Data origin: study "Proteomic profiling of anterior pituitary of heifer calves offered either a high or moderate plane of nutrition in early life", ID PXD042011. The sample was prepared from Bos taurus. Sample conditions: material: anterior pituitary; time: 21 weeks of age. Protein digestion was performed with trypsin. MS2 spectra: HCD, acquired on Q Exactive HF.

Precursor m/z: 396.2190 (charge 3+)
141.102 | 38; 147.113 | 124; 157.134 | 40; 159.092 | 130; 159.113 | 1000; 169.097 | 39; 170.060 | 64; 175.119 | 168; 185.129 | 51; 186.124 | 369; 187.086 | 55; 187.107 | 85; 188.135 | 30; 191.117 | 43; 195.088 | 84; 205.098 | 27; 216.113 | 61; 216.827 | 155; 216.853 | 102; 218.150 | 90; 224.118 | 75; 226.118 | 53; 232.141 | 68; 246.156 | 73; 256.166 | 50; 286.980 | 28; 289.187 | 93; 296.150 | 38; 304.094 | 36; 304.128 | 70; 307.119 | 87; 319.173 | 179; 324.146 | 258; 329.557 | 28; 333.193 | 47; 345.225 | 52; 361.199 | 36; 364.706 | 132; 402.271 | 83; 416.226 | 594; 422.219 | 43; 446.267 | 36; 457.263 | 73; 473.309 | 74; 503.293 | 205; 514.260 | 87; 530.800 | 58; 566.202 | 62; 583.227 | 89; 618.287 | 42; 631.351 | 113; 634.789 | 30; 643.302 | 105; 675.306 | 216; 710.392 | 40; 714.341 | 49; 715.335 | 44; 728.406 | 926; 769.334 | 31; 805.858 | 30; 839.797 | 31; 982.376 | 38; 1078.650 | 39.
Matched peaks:
y(1): 147.113
y(2): 218.150
y(3): 289.187
y(4): 402.271
y(5): 473.309
b(4): 514.260
b(5): 643.302
b(6): 714.341
Peptide call: VREEEAALAAK
P(correct): 0.90
Elemental formula: C50H87N15O18
Monoisotopic mass: 1185.6354 Da
Explained intensity: 10%
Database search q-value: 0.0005
Source protein: Periplakin (PPL, F1N2K8)
Protein positions: 947-957
Organism: Bos taurus
Precursor neutral mass: 1185.635 Da
Residues whose order the peaks leave open: V1-E4
Probable second peptide in the scan: GAFGKPQGTVAR, 3+, precursor 396.89. Ions: y(1) 175.119, y(2) 246.156, y(3) 345.225, y(5) 503.293, y(6) 631.351, y(7) 728.406